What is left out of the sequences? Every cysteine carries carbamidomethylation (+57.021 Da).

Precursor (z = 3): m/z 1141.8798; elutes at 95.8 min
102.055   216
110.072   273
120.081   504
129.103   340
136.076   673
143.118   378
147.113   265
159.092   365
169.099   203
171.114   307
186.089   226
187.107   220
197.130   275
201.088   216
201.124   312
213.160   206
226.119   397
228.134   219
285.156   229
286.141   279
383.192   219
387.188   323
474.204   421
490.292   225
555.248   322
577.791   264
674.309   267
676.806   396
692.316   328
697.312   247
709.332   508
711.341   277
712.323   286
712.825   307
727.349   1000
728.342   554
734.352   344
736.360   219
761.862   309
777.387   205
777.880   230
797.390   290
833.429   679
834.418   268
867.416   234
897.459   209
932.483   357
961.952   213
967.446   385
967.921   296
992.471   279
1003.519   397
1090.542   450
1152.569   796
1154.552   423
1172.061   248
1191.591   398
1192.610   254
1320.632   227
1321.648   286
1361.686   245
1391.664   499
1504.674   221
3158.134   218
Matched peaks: 147.113 [y1], 490.292 [y4], 734.352 [y6], 833.429 [y7], 932.483 [y8], 1003.519 [y9], 1090.542 [y10], 1191.591 [y11], 1320.632 [y12], 1391.664 [y13], 967.446 [b19^2+], 129.103 [y1-18], 102.055 [Imm-E]
Candidates, best first:
1. ASTADEEVTSTIVKDEAADVAETSAVVEDLTEK (90%)
Chemical formula: C142H235N35O62; Calculated monoisotopic mass: 3422.6312 Da; Matched intensity: 23%; Bonds covered: 11 of 32; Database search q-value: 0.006; Protein: Uncharacterized protein (AXG93_2381s1380, A0A176VQ56); Protein positions: 3907-3939

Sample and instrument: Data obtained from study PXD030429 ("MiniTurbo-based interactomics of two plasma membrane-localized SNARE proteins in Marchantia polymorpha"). The analysed material came from Marchantia polymorpha. For digestion, trypsin was used. The peptide ions were fragmented by HCD; the mass spectrometer was Q Exactive.